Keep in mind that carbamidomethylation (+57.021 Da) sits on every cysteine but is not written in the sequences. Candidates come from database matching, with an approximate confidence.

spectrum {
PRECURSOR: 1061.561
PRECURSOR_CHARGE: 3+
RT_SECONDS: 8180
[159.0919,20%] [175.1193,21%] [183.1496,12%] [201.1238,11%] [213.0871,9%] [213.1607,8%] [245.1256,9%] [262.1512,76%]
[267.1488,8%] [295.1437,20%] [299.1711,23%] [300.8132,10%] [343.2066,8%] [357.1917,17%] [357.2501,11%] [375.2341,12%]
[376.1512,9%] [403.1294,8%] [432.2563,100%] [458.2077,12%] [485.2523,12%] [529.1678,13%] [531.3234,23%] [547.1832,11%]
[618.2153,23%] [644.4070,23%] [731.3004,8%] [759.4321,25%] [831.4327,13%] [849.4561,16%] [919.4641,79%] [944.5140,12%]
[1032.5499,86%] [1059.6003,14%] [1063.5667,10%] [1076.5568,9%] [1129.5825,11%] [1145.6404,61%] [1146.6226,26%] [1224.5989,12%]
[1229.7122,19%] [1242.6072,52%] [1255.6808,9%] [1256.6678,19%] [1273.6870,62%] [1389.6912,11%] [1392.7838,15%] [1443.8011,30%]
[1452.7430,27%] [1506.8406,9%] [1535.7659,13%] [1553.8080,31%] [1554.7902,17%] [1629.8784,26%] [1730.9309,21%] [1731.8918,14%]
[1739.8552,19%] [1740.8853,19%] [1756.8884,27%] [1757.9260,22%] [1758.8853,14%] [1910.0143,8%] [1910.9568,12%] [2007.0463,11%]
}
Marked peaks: y1 +R 175.1193, y2 +S 262.1512, y3 +I 375.2341, y4 +G 432.2563, y5 +V 531.3234, y6 +L 644.4070, y7 +D 759.4321, y8 +C 919.4641, y9 +L 1032.5499, y10 +L 1145.6404, y11 +Q 1273.6870, y12 +K(+42.01) 1443.8011, y13 +W 1629.8784, y14 +T 1730.9309, y18++ 1063.5667, b7 831.4327, b11 1242.6072, b13 +PL 1452.7430, b14 +T 1553.8080, b15 +W 1739.8552, y2-NH3 245.1256, y11-H2O 1255.6808, y11-NH3 1256.6678, b2-H2O 213.0871, b3-H2O 376.1512, b11-H2O 1224.5989, b14-H2O 1535.7659, internal IS 201.1238, internal LV 213.1607, internal K(+42.01)Q 299.1711, internal WK(+42.01) 357.1917, internal WK(+42.01)Q 485.2523, immonium W 159.0919
Top hit: ETYPALRPEANPLTWK(+42.01)QLLCDLVGISR, 90%
Modifications: acetylation on K16 | Elemental formula: C143H228N38O42S | Calculated monoisotopic mass: 3181.6594 Da | Bonds covered: 17 of 26

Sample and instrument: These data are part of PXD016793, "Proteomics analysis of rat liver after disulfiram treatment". Sample species: Rattus norvegicus. The sample: strain: Sprague-Dawley; material: liver; treatment: disulfiram; dose: 100 mg/kg body weight; medium: standard diet; time: 12 weeks. Protein digestion was performed with trypsin. The measurements used Q Exactive as the mass spectrometer and HCD for fragmentation.